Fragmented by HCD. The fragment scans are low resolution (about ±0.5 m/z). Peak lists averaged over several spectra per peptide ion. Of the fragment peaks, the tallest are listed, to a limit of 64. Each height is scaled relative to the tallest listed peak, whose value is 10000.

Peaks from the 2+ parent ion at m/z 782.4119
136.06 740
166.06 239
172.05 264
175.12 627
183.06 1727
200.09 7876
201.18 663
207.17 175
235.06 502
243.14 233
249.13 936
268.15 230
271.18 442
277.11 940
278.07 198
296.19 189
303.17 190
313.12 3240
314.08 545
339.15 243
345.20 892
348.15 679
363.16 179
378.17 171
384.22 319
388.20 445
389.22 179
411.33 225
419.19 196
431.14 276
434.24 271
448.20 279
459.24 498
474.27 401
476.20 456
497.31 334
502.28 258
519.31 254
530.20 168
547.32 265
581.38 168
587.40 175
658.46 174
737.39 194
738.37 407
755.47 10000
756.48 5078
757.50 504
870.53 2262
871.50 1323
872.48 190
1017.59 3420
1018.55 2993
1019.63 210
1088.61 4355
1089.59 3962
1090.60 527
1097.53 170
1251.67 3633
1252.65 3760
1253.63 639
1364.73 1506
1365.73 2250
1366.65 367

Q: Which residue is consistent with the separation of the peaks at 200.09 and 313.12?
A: That is a gap of 113.03, so it matches leucine or isoleucine (L/I) (residue mass 113.08).

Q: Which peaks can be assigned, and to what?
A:
175.12 y(1) +R
345.20 y(3) +GL
474.27 y(4) +E
587.40 y(5) +L
658.46 y(6) +A
755.47 y(7) +P
870.53 y(8) +D
1017.59 y(9) +F
1088.61 y(10) +A
1251.67 y(11) +Y
1364.73 y(12) +L
200.09 b(2) +AQ
313.12 b(3) +L
476.20 b(4) +Y
547.32 b(5) +A
1090.60 b(10)
271.18 y(2)-NH3
183.06 b(2)-NH3
296.19 b(3)-NH3
459.24 b(4)-NH3
172.05 a(2)
448.20 a(4)
519.31 a(5)
136.06 imm. Y
756.48 y(7) isotope
871.50 y(8) isotope

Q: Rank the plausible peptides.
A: AQLYAFDPALEGLR (99%)